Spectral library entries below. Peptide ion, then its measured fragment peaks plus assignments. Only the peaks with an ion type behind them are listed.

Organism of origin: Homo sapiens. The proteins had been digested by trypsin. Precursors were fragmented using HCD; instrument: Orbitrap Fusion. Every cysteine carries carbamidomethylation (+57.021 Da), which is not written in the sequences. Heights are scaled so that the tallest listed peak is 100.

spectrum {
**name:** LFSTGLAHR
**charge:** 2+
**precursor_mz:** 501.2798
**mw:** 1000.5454
[120.081,39] <imm(F)>
[175.120,23] <y1>
[233.165,34] <a2>
[242.150,10] <internal GLA>
[261.160,13] <b2>
[383.216,10] <y3>
[496.307,5] <y4>
[553.321,25] <y5>
[654.368,25] <y6>
[723.387,5] <y7-H2O>
[724.376,9] <y7-NH3>
[741.402,100] <y7>
[888.465,26] <y8>
}
Match confidence: 98%

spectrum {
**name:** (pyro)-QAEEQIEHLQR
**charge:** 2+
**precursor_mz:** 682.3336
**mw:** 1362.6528
[175.119,71] <y1>
[183.076,20] <b2>
[284.126,16] <a3>
[303.177,40] <y2>
[312.118,38] <b3>
[416.261,44] <y3>
[441.162,39] <b4>
[453.744,18] <y7-NH3++>
[553.322,100] <y4>
[569.223,29] <b5>
[795.454,84] <y6>
[906.467,26] <y7-NH3>
}
Match confidence: 99%